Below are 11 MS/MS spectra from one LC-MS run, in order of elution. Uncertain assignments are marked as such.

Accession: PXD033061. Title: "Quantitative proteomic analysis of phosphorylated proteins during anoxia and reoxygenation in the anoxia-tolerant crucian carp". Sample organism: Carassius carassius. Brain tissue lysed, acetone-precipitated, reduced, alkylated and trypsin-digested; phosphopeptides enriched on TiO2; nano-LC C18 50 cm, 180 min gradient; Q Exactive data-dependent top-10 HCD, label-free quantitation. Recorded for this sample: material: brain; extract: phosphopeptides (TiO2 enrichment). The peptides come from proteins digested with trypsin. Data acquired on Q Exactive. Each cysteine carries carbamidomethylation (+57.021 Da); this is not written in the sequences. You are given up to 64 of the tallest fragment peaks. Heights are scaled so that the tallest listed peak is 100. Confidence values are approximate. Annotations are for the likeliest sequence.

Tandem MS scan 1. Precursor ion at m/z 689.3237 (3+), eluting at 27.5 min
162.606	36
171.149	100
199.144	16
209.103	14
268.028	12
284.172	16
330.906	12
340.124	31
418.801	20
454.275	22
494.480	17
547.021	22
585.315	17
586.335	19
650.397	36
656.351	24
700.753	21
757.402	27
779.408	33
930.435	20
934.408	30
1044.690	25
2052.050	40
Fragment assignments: 284.172 (y(2)); 454.275 (y(4)); 585.315 (y(5)); 656.351 (y(6)); 757.402 (y(7)); 934.408 (y(17)^2+); 199.144 (b(2)); 779.408 (b(7)); 171.149 (a(2)); 209.103 (int. AH); 340.124 (int. SDH)
Putative peptide: VVSDHLQENN(deam)GDTAMVAHK
Certainty: 0.70
Could also be: VVSDHLQEN(deam)NGDTAMVAHK (confidence 0.15)
Precursor neutral mass: 2064.949 Da

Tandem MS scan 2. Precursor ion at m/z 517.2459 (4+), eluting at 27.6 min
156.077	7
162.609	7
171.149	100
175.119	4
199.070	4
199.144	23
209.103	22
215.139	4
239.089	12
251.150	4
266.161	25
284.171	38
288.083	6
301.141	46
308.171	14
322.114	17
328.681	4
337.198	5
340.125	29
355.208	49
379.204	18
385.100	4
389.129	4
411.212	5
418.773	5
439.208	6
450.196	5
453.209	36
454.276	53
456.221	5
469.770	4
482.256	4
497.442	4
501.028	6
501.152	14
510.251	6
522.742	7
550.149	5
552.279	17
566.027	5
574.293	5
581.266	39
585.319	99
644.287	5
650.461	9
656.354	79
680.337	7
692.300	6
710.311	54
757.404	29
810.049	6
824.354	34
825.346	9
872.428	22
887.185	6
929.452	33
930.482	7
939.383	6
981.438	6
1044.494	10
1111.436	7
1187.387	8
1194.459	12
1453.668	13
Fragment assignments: 284.171 (y(2)); 355.208 (y(3)); 454.276 (y(4)); 585.319 (y(5)); 656.354 (y(6)); 328.681 (y(6)^2+); 757.404 (y(7)); 379.204 (y(7)^2+); 872.428 (y(8)); 929.452 (y(9)); 522.742 (y(10)^2+); 644.287 (y(12)^2+); 199.144 (b(2)); 266.161 (y(2)-H2O); 337.198 (y(3)-H2O); 456.221 (y(9)-H2O^2+); 171.149 (a(2)); 209.103 (int. AH); 251.150 (int. HL); 288.083 (int. N(deam)GD); 308.171 (int. VAH); 322.114 (int. SDH-H2O); 340.125 (int. SDH); 389.129 (int. N(deam)GDT); 453.209 (int. SDHL)
Putative peptide: VVSDHLQENN(deam)GDTAMVAHK
Certainty: 0.90
Error: +0.5 ppm
Precursor neutral mass: 2064.954 Da

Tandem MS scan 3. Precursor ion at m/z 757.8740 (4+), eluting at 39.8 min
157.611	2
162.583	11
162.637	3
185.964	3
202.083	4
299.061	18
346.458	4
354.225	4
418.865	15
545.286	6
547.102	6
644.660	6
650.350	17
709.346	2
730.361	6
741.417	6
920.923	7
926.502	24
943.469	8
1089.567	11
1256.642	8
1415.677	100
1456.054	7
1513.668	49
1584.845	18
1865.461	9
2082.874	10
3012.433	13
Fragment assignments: 741.417 (y(6)); 926.502 (y(8)); 1089.567 (y(9)); 545.286 (y(9)^2+); 1584.845 (y(14)); 202.083 (b(2)); 920.923 (b(18)^2+)
Putative peptide: NSSYVHGGLDNN(deam)GKPVEAVYGQSEIHKK
Certainty: 0.50
Could also be: NSSYVHGGLDN(deam)NGKPVEAVYGQSEIHKK (confidence 0.10)
Precursor neutral mass: 3027.467 Da

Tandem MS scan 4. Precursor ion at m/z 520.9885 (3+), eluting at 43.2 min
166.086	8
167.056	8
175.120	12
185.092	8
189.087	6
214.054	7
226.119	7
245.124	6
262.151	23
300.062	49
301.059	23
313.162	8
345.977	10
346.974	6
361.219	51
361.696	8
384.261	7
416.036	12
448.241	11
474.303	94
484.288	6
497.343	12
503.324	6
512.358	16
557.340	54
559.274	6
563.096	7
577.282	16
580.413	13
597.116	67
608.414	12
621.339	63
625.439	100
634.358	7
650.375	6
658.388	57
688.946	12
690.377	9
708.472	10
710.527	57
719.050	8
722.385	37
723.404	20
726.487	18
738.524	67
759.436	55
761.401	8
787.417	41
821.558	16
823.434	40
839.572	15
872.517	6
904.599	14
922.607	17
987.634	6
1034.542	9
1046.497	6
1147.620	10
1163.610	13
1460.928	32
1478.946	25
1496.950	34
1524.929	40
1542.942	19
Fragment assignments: 175.120 (y(1)); 262.151 (y(2)); 361.219 (y(3)); 474.303 (y(4)); 621.339 (y(5)); 722.385 (y(6)); 361.696 (y(6)^2+); 823.434 (y(7)); 512.358 (b(5)); 625.439 (b(6)); 738.524 (b(7)); 839.572 (b(8)); 245.124 (y(2)-NH3); 557.340 (y(5)-CH4SO); 658.388 (y(6)-CH4SO); 759.436 (y(7)-CH4SO); 872.517 (y(8)-CH4SO); 608.414 (b(6)-NH3); 821.558 (b(8)-H2O); 922.607 (b(9)-H2O); 710.527 (a(7))
Putative peptide: K(me)LKGAILTTM(ox)LVSR
Certainty: 0.45
Could also be: KLK(me)GAILTTM(ox)LVSR (confidence 0.45)
Same sequence; the site is what is uncertain.
Precursor neutral mass: 1559.944 Da

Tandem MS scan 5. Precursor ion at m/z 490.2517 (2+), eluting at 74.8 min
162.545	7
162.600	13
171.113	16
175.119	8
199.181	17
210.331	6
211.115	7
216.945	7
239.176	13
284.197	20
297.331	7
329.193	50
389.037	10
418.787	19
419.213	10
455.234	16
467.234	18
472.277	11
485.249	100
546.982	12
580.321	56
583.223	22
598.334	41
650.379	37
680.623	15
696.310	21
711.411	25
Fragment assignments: 175.119 (y(1)); 329.193 (y(3)); 583.223 (y(5)); 696.310 (y(6)); 171.113 (b(2)); 284.197 (b(3)); 485.249 (y(5)-H3PO4); 598.334 (y(6)-H3PO4); 711.411 (y(7)-H3PO4)
Putative peptide: GLLLSS(ph)PGR
Certainty: 0.80
Could also be: GLLLS(ph)SPGR (confidence 0.20)
Same sequence; the site is what is uncertain.
Precursor neutral mass: 978.489 Da

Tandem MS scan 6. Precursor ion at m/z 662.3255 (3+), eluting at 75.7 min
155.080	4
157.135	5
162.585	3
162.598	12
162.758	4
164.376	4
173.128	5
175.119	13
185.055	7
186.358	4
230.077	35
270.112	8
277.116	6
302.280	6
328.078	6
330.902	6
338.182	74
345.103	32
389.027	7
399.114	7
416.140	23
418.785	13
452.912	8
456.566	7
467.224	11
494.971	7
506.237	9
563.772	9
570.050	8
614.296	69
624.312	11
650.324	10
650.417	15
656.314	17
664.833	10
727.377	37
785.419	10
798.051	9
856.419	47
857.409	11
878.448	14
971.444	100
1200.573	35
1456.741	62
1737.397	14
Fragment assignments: 175.119 (y(1)); 338.182 (y(2)); 467.224 (y(3)); 614.296 (y(4)); 727.377 (y(5)); 856.419 (y(6)); 971.444 (y(7)); 664.833 (y(10)^2+); 1456.741 (y(11)); 785.419 (y(12)^2+); 878.448 (y(14)^2+); 624.312 (y(15)^3+); 230.077 (b(2)); 345.103 (b(3)); 416.140 (b(4)); 328.078 (b(3)-NH3); 399.114 (b(4)-NH3); 277.116 (int. FE)
Putative peptide: NN(deam)DALKQTKDELFEYR
Certainty: 0.85
Could also be: N(deam)NDALKQTKDELFEYR (confidence 0.15)
Same sequence; the site is what is uncertain.
Error: +0.4 ppm
Precursor neutral mass: 1983.955 Da

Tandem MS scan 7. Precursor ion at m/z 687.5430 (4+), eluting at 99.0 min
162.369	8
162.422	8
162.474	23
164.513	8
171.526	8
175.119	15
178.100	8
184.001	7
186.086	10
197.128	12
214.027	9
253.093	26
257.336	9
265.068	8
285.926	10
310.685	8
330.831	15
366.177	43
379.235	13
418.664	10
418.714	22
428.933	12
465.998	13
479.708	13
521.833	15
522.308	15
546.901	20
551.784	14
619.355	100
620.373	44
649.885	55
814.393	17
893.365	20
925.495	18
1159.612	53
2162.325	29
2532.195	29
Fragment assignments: 175.119 (y(1)); 522.308 (y(4)); 619.355 (y(5)); 1159.612 (y(10)); 814.393 (y(14)^2+); 253.093 (b(2)); 366.177 (b(3)); 893.365 (b(8)-H3PO4)
Putative peptide: DHIEVS(ph)DDEDDTHPNIDTPSLFR
Certainty: 0.90
Error: +1.2 ppm
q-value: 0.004
Precursor neutral mass: 2746.143 Da

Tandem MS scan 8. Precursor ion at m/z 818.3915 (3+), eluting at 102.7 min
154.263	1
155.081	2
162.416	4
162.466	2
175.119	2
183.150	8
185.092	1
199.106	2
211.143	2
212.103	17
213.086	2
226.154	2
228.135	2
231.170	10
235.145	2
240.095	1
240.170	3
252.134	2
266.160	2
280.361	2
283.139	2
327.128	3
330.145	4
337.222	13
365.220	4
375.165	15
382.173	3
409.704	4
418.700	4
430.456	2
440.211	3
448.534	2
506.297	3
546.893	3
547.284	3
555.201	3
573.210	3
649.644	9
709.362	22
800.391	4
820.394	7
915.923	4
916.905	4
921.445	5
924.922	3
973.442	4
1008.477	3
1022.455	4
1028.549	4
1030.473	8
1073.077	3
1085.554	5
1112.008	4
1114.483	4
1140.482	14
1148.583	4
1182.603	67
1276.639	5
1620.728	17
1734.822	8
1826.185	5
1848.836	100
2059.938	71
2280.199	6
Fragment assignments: 231.170 (y(2)); 266.160 (b(2)); 709.362 (b(6)); 921.445 (b(8)); 1148.583 (b(10)); 1276.639 (b(11)); 1620.728 (b(15)); 1848.836 (b(17)); 924.922 (b(17)^2+); 973.442 (b(18)^2+); 2059.938 (b(19)); 1030.473 (b(19)^2+); 1112.008 (b(20)^2+); 915.923 (b(17)-H2O^2+); 185.092 (int. PD-CO); 212.103 (int. NP); 213.086 (int. PD); 228.135 (int. LN); 327.128 (int. NPD); 375.165 (int. PNY)
Putative peptide: HKTDLNPDNLQGGDDLDPNYVL
Certainty: 0.90
Error: +0.8 ppm
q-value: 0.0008
Precursor neutral mass: 2452.153 Da

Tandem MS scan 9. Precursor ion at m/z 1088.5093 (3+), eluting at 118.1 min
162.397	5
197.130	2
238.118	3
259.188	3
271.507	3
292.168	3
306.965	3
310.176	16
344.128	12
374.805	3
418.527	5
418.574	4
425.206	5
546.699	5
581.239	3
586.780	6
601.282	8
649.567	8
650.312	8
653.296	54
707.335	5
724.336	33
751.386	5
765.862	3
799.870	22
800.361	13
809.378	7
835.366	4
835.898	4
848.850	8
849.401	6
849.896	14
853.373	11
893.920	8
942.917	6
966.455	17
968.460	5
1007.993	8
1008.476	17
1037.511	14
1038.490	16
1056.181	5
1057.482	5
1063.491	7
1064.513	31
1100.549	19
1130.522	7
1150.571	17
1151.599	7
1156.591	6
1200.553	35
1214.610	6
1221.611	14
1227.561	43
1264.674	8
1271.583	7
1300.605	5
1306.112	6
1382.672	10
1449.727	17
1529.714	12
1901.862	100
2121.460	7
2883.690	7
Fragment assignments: 310.176 (y(2)); 425.206 (y(3)); 653.296 (y(5)); 724.336 (y(6)); 853.373 (y(7)); 966.455 (y(8)); 1037.511 (y(9)); 1150.571 (y(10)); 1449.727 (y(13)); 751.386 (b(6)); 581.239 (b(9)^2+); 942.917 (b(16)^2+); 292.168 (y(2)-H2O); 835.366 (y(7)-H2O); 1063.491 (b(9)-H3PO4); 1200.553 (b(10)-H3PO4); 650.312 (b(11)-H3PO4^2+); 1529.714 (b(13)-H3PO4); 848.850 (b(14)-H2O^2+); 893.920 (b(16)-H3PO4^2+); 1901.862 (b(17)-H3PO4); 1007.993 (b(18)-H3PO4^2+); 1064.513 (b(19)-H3PO4^2+); 1156.591 (b(21)-H3PO4^2+); 344.128 (int. PMD)
Putative peptide: VTQREHS(ph)NEHVTESVADLLALEAPMDYK at M+1
Certainty: 0.95
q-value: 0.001
Precursor neutral mass: 3262.506 Da (M+1 peak)

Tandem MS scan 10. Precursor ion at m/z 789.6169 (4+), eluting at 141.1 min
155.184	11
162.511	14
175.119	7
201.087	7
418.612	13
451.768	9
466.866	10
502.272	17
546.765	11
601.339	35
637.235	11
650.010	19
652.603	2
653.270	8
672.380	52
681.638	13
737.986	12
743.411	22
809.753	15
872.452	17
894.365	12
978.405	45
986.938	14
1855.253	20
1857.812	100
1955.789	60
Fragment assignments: 175.119 (y(1)); 502.272 (y(4)); 601.339 (y(5)); 672.380 (y(6)); 743.411 (y(7)); 872.452 (y(8)); 1955.789 (b(18)); 978.405 (b(18)^2+); 652.603 (b(18)^3+); 637.235 (b(6)-H3PO4); 1857.812 (b(18)-H3PO4); 201.087 (int. EA)
Putative peptide: S(ph)QSKGS(ph)VTQAHLEEAGNAIAAAEAAVQQAR at M+2
Certainty: 0.30
Could also be: S(ph)QS(ph)KGSVTQAHLEEAGNAIAAAEAAVQQAR at M+2 (confidence 0.25); SQS(ph)KGS(ph)VTQAHLEEAGNAIAAAEAAVQQAR at M+2 (confidence 0.25)
Same sequence; the site is what is uncertain.
Precursor neutral mass: 3154.438 Da (M+2 peak)

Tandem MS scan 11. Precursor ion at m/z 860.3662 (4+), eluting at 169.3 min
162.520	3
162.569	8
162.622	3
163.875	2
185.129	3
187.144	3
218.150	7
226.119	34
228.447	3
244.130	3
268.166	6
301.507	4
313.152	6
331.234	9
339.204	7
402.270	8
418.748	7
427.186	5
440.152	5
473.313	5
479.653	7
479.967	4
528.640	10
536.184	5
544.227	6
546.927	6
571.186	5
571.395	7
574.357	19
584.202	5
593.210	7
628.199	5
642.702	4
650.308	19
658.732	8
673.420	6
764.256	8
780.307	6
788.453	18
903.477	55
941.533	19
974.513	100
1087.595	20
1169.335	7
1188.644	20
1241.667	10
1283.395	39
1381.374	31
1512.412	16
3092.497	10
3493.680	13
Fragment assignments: 218.150 (y(2)); 331.234 (y(3)); 402.270 (y(4)); 473.313 (y(5)); 574.357 (y(6)); 673.420 (y(7)); 788.453 (y(8)); 903.477 (y(9)); 974.513 (y(10)); 1087.595 (y(11)); 1188.644 (y(12)); 1381.374 (b(11)); 1512.412 (b(12)); 1241.667 (y(13)-H2O); 528.640 (b(9)-H3PO4^2+); 1169.335 (b(10)-H3PO4); 1283.395 (b(11)-H3PO4); 764.256 (b(13)-H3PO4^2+); 185.129 (int. LA); 226.119 (int. PQ); 244.130 (int. TAA); 313.152 (int. SPQ); 339.204 (int. PQL)
Putative peptide: HSHM(ox)S(ph)SS(ph)GS(ph)INMLESPQLATLADDVTAALAK
Certainty: 0.10
Could also be: HSHM(ox)S(ph)S(ph)SGS(ph)INMLESPQLATLADDVTAALAK (confidence 0.10); HSHM(ox)SS(ph)S(ph)GS(ph)INMLESPQLATLADDVTAALAK (confidence 0.10); HS(ph)HM(ox)S(ph)SSGS(ph)INMLESPQLATLADDVTAALAK (confidence 0.10)
Same sequence; the site is what is uncertain.
Precursor neutral mass: 3437.436 Da